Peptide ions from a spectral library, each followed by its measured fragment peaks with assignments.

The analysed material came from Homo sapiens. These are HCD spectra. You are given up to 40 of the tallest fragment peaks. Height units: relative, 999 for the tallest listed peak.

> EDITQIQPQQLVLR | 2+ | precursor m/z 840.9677
175.119	64	y1
185.165	73	?
226.082	109	?
230.114	159	int(TQ)
242.113	163	?
244.166	84	?
245.077	157	b2
259.140	198	?
307.144	79	?
312.155	76	?
343.198	70	int(ITQ)
352.161	273	?
358.161	103	b3
370.172	444	?
378.180	103	?
423.187	120	?
441.198	161	b4-H2O
459.210	74	b4
483.257	169	?
506.240	95	?
569.257	115	b5-H2O
587.267	143	b5
612.859	57	?
700.349	69	b6
706.356	93	?
731.385	124	?
731.887	209	?
853.525	999	y7
936.446	223	?
964.560	110	y8-NH3
981.585	654	y8
1034.516	84	?
1035.516	150	b9-H2O
1094.669	399	y9
1122.550	60	?
1179.568	443	?
1222.727	161	y10
1292.650	76	?
1293.656	85	?
1323.777	119	y11
Confidence: confident

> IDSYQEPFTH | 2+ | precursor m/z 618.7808
110.072	575	H immonium
120.081	121	F immonium
130.065	226	?
132.081	152	?
136.076	437	Y immonium
137.104	172	?
137.116	148	?
155.127	241	?
156.077	506	y1
159.092	915	?
170.060	168	?
183.113	203	?
201.123	484	a2
214.097	183	?
223.107	394	?
223.155	157	?
229.118	731	b2
239.114	122	y2-H2O
242.160	309	?
251.151	129	?
257.125	423	y2
284.102	278	?
298.140	220	b3-H2O
316.150	277	b3
346.177	150	int(PFT)
433.205	181	?
471.229	126	?
501.246	999	y4
612.276	343	y5-H2O
630.289	185	y5
691.312	329	?
692.317	337	?
741.321	325	y6-NH3
758.346	176	y6
921.403	142	y7
934.411	123	?
935.417	374	?
1008.440	287	y8
1049.463	172	?
1123.470	299	y9
Confidence: confident

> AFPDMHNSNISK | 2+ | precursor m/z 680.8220
110.072	44	H immonium
120.082	408	F immonium
129.103	202	y1-H2O
130.087	87	y1-NH3
142.007	38	?
147.113	109	y1
169.134	40	?
185.093	42	?
191.119	287	a2
213.088	257	?
216.135	39	y2-H2O
234.146	250	y2
269.108	106	?
350.984	999	?
352.981	998	?
387.170	32	?
400.210	46	y7++
453.192	47	?
465.728	49	y8++
466.228	104	?
481.189	79	int(PDMH)
523.245	36	y9++
523.738	32	?
548.311	154	y5
563.249	40	?
571.772	216	y10++
572.267	314	?
595.226	38	?
645.315	39	?
662.353	147	y6
663.344	149	?
796.315	101	b7-NH3
797.305	41	?
799.411	113	y7
909.390	49	?
930.452	116	y8
1045.482	41	y9
1124.521	34	y10-H2O
1142.530	114	y10
1143.538	151	y10 13C
Confidence: confident

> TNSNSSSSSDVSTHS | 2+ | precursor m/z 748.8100
110.072	204	H immonium
113.035	98	?
129.066	75	?
129.103	451	?
171.077	70	?
172.071	66	?
188.103	87	a2
199.072	60	b2-NH3
202.083	206	int(NS)
216.098	999	b2
225.100	67	y2-H2O
226.154	95	?
243.109	370	y2
303.130	238	b3
326.145	63	y3-H2O
344.157	87	y3
399.160	94	b4-H2O
400.147	78	b4-NH3
424.148	78	?
431.189	532	y4
487.179	69	b5-NH3
530.258	238	y5
538.187	66	?
632.256	143	y13-H2O++
645.281	184	y6
689.284	71	y14-H2O++
732.318	342	y7
740.299	169	prec-NH3++
783.344	69	?
801.338	77	y8-H2O
819.350	434	y8
870.375	64	?
888.362	81	y9-H2O
906.381	546	y9
975.396	68	y10-H2O
993.413	557	y10
1080.453	485	y11
1081.442	189	?
1194.479	263	y12
1281.510	374	y13
Confidence: confident

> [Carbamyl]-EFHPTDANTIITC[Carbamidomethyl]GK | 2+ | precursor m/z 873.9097
129.102	641	y1-H2O
130.086	84	y1-NH3
133.043	102	C(cam) immonium
136.075	214	?
147.112	286	y1
173.055	186	b1
173.092	89	?
175.119	266	?
186.123	190	y2-H2O
187.144	165	?
199.108	95	int(PT)
200.139	233	?
204.134	487	y2
228.134	281	?
235.119	240	int(HP)
257.140	406	int(FH-CO)
268.108	82	?
285.133	391	int(FH)
342.178	220	?
364.164	652	y3
396.168	212	?
414.177	493	?
429.186	429	a3
457.182	557	b3
465.212	915	y4
499.214	109	int(PTDAN)
519.717	90	b9-H2O++
578.297	497	y5
582.252	319	?
695.330	305	?
705.847	106	?
713.344	213	?
809.412	230	?
1038.432	169	b9-H2O
1056.438	298	b9
1092.529	84	y10
1151.513	82	b10-H2O
1152.520	177	?
1273.609	91	y12-NH3
1290.637	999	y12
Confidence: confident

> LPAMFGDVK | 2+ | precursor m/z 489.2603
120.081	142	F immonium
129.102	257	y1-H2O
130.086	69	y1-NH3
141.102	213	int(PA-CO)
147.112	198	y1
166.965	135	?
168.961	37	?
169.097	289	int(PA)
175.120	45	?
183.149	169	a2
199.180	72	?
200.139	31	?
211.143	198	b2
228.170	60	y2-H2O
246.181	914	y2
282.180	45	b3
299.623	34	?
300.134	123	int(PAM)
301.141	47	?
320.124	142	int(FGD)
377.123	47	?
418.229	61	y4
418.993	149	?
432.717	999	y8++
447.204	40	int(PAMF)
451.163	69	int(MFGD)
477.237	78	?
483.126	34	?
541.153	53	?
565.295	295	y5
619.253	443	int(PAMFGD)
634.856	56	?
696.339	545	y6
707.645	44	?
732.325	64	?
748.461	45	?
753.236	172	?
767.373	875	y7
769.390	65	?
864.428	523	y8
Confidence: confident